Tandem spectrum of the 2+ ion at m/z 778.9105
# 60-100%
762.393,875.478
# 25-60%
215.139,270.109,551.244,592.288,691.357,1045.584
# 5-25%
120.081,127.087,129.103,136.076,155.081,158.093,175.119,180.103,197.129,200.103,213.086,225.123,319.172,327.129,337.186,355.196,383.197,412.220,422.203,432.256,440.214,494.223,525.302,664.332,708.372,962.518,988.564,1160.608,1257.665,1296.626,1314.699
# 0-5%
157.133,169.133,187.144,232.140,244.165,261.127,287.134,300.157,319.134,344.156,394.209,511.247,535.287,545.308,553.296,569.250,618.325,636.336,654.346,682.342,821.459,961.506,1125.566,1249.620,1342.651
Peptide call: ELGPDGLIAVC(cam)LSGR
Conf.: very strong, 99%
Molecular formula: C66H113N19O22S
Theoretical neutral mass: 1555.8028 Da
Mass error: +2.3 ppm
Bond coverage: 12 of 14
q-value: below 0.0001
Peaks accounted for: 175.119 y1 | 232.140 y2 | 319.172 y3 | 432.256 y4 | 592.288 y5 | 691.357 y6 | 762.393 y7 | 875.478 y8 | 988.564 y9 | 1045.584 y10 | 1160.608 y11 | 1257.665 y12 | 300.157 b3 | 682.342 b7 | 1125.566 b11 | 158.093 y1-NH3 | 225.123 b2-H2O | 494.223 b5-H2O | 551.244 b6-H2O | 664.332 b7-H2O | 215.139 a2 | 654.346 a7 | 127.087 GP-CO internal | 155.081 GP internal | 213.086 PD internal | 270.109 GPD internal | 327.129 GPDG internal

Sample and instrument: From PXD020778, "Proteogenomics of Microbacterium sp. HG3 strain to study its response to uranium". The sample comes from Microbacterium sp. Conditions of this sample: strain: HG3. Proteins were subjected to digestion with trypsin. Acquired on Q Exactive HF.